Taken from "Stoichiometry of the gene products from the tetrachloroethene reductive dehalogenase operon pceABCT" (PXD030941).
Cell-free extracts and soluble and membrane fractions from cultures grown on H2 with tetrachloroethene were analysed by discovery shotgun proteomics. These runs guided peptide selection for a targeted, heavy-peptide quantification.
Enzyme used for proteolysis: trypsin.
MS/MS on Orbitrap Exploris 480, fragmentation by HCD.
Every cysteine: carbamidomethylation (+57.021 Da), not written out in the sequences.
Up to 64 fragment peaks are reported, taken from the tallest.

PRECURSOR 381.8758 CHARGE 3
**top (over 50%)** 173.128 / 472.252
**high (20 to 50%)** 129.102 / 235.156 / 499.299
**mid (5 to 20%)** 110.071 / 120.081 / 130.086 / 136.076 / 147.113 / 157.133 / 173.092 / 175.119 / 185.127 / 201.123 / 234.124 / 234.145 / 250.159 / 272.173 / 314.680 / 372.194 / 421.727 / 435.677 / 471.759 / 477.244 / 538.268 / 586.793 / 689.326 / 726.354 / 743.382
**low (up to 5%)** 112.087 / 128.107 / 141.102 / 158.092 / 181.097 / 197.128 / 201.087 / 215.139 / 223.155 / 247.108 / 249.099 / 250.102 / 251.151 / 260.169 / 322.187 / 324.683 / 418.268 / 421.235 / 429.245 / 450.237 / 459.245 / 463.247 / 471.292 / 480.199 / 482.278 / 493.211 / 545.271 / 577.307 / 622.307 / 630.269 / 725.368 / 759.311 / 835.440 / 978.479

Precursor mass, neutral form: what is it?
Subtract 1.00728 from the m/z and multiply the result by 3: 1142.606 Da.

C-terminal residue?
Arginine, i.e. R.

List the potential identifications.
SLTVN[Deamidated]EARPR, 99%

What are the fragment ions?
ion	m/z
a2	173.13
y8^2	472.25
y5^2	314.68
y1	175.12
y7^2	421.73
b2	201.12
y6-NH3	726.35
y4^2	250.16
y6^2	372.19
y6	743.38
y2	272.17
internal EA-CO	173.09
y6-H2O	725.37
y1-NH3	158.09
y8-H2O^2	463.25
R-NH3 immonium	112.09
internal LT	215.14
internal LT-H2O	197.13
internal EA	201.09

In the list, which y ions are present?
y1, y2, y4, y5, y6, y7 and y8.

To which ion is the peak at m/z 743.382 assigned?
Ion: y6. m/z: 743.382. Corresponds to the last 6 residues (NEARPR), charge 1+.

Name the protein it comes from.
RNA-binding protein (GQ588_03120, A0A857DFX5), residues 72 to 81.

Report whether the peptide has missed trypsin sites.
No site was missed.